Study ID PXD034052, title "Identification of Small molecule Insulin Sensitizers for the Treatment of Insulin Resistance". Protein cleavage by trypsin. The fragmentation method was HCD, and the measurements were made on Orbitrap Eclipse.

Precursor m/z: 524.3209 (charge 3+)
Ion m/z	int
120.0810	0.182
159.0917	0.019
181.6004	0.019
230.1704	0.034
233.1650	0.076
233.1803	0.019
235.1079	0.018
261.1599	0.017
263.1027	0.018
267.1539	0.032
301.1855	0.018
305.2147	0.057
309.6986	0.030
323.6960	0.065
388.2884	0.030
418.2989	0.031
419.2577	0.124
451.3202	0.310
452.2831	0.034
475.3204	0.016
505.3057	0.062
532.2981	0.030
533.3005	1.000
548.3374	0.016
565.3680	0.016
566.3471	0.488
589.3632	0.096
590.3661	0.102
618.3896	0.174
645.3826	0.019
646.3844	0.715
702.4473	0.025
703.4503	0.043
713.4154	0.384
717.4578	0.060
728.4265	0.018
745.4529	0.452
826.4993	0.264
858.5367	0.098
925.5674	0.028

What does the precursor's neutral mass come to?
1569.941 Da, found by subtracting 1.00728 from the m/z and multiplying the difference by 3.

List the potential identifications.
(+304.21)-NNLVLFDK(+304.21)
Estimated confidence: confident, 99%

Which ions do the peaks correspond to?
immonium F = 120.0810 | int. LF-CO = 233.1650 | int. FD-CO = 235.1079 | int. LF = 261.1599 | int. FD = 263.1027 | tag ion = 305.2147 | b1 = 419.2577 | y1 = 451.3202 | a2 = 505.3057 | b2 = 533.3005 | y2-H2O = 548.3374 | y2 = 566.3471 | a3 = 618.3896 | b3 = 646.3844 | y3 = 713.4154 | a4 = 717.4578 | b4-NH3 = 728.4265 | b4 = 745.4529 | y4 = 826.4993 | b5 = 858.5367 | y5 = 925.5674